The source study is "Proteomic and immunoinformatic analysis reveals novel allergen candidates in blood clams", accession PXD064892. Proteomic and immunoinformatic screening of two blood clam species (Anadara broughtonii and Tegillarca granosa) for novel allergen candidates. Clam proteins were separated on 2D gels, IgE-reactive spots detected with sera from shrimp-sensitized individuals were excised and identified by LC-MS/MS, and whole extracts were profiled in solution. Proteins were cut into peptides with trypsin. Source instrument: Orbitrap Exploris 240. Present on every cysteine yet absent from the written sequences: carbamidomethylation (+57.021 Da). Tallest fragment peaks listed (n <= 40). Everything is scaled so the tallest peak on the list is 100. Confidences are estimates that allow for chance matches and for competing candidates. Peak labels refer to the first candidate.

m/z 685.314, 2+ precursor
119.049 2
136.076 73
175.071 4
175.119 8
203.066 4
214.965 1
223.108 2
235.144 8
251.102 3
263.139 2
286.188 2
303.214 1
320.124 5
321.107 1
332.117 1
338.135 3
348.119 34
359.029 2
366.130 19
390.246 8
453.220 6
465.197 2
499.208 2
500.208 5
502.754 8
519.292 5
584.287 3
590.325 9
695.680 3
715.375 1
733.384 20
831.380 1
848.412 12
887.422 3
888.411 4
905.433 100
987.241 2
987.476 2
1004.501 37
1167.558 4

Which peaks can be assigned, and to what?
905.433 is y8 | 136.076 is Imm-Y | 1004.501 is y9 | 348.119 is b3-H2O | 366.130 is b3 | 848.412 is y7 | 590.325 is y5 | 175.119 is y1 | 502.754 is y9 2+ | 235.144 is int. YV-CO | 390.246 is y3 | 453.220 is y8 2+ | 519.292 is y4 | 203.066 is b2 | 1167.558 is y10 | 888.411 is y8-NH3 | 175.071 is a2 | 584.287 is y10 2+ | 338.135 is a3 | 887.422 is y8-H2O | 251.102 is int. SY | 286.188 is y2-NH3 | 223.108 is int. SY-CO | 263.139 is int. YV | 465.197 is b4 | 987.476 is y9-NH3 | 831.380 is y7-NH3 | 303.214 is y2

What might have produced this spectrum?
DSYVGEEAQ[Deamidated]SKR (confident)

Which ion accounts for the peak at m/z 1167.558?
The ion observed at m/z 1167.558 is y10. It represents the last 10 residues (YVGEEAQSKR), charge 1+.